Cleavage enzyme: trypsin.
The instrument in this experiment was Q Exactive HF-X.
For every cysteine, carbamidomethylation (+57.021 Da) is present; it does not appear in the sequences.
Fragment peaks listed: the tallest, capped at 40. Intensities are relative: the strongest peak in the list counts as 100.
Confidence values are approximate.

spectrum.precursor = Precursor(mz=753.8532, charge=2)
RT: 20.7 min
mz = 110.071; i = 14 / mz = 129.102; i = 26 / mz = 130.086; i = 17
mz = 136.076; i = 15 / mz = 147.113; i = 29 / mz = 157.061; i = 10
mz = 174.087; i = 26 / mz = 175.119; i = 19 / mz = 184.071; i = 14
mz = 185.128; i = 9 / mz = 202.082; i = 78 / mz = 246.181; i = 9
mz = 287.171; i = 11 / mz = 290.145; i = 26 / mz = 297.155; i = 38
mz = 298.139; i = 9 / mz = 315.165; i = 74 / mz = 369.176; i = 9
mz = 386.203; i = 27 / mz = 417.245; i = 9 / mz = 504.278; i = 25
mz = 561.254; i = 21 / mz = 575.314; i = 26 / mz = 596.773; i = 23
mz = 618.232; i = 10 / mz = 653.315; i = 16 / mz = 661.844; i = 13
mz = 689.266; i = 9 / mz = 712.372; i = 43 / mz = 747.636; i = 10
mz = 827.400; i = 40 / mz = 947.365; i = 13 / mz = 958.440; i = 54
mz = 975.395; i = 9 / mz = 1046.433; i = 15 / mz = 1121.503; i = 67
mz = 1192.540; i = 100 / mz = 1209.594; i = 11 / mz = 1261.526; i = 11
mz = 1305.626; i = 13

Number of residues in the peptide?
It contains 14 residues.

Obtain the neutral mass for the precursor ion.
1505.692 Da, obtained as 2 × (m/z − 1.00728).

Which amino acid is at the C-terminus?
K = lysine.

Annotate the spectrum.
147.113 = y1 +K, 246.181 = y2 +V, 417.245 = y4 +GN, 504.278 = y5 +S, 575.314 = y6 +A, 712.372 = y7 +H, 827.400 = y8 +D, 958.440 = y9 +M, 1121.503 = y10 +Y, 561.254 = y10²⁺, 1192.540 = y11 +A, 596.773 = y11²⁺, 1305.626 = y12 +I, 653.315 = y12²⁺, 202.082 = b2 +NS, 315.165 = b3 +I, 386.203 = b4 +A, 1261.526 = b12, 129.102 = y1-H2O, 130.086 = y1-NH3, 184.071 = b2-H2O, 297.155 = b3-H2O, 298.139 = b3-NH3, 369.176 = b4-NH3, 174.087 = a2, 287.171 = a3, 185.128 = int. IA, 110.071 = imm(H), 136.076 = imm(Y)

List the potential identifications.
NSIAYMDHASGNVK
Est. probability: 0.99
Runners-up: none in contention

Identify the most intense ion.
m/z 1192.540: y11, the last 11 residues (AYMDHASGNVK), charge 1+.

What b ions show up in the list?
b2, b3, b4 and b12.